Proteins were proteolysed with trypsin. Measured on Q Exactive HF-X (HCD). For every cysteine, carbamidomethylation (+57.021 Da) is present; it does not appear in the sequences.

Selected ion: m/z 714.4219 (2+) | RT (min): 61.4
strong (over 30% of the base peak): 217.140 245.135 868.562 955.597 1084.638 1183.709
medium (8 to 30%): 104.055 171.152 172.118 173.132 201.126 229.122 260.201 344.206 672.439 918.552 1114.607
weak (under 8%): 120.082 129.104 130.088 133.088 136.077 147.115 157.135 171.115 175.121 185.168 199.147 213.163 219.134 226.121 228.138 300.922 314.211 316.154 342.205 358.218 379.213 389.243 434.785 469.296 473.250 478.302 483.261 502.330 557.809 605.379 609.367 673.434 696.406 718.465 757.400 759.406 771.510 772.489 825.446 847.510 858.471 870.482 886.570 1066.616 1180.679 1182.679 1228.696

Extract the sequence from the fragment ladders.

The precursor m/z of 714.4219 at charge 2+ translates to a neutral mass of 1426.829 Da.

From a start of water plus a proton (19.018), the y ions read from the C-terminal end:
y1 147.115: +128.097 = K
y2 260.201: +113.086 = L/I
y3 389.243: +129.042 = E
y4 502.330: +113.087 = L/I
y6 672.439: +170.109 = maybe A + V, or G + L/I; order not shown
y7 771.510: +99.071 = V
y8 868.562: +97.052 = P
y9 955.597: +87.035 = S
y10 1084.638: +129.041 = E
y11 1183.709: +99.071 = V
Subtracting the last y ion from MH+: 244.13 = maybe F + P, or L/I + M; order not shown

b ladder, starting at 1.007 for a proton, read from the N-terminus:
b2 245.135: +244.128 = maybe F + P, or L/I + M; order not shown
b3 344.206: +99.071 = V
b4 473.250: +129.044 = E

Result: [244.128 Da]VESPV[170.109 Da]LELK, incomplete where a mass is shown. L = Leu or Ile.

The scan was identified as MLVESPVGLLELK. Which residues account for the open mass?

The gap of 244.128 is ML, calculated 244.125.
The gap of 170.109 is GL, calculated 170.106.
Peptide mass: 1426.811 Da (calculated).

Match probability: 99%
Assigned peaks: 147.12 [y1 +K], 260.20 [y2 +L], 389.24 [y3 +E], 502.33 [y4 +L], 672.44 [y6 +GL], 771.51 [y7 +V], 868.56 [y8 +P], 434.79 [y8++], 955.60 [y9 +S], 478.30 [y9++], 1084.64 [y10 +E], 1183.71 [y11 +V], 245.14 [b2 +ML], 344.21 [b3 +V], 473.25 [b4 +E], 129.10 [y1-H2O], 130.09 [y1-NH3], 469.30 [y9-H2O++], 217.14 [a2], 171.12 [internal-GL], 185.17 [internal-LV-CO], 201.13 [internal-VE-CO], 213.16 [internal-LV], 229.12 [internal-VE], 316.15 [internal-VES], 342.21 [internal-LVE], 609.37 [internal-PVGLLE], 104.06 [immonium M]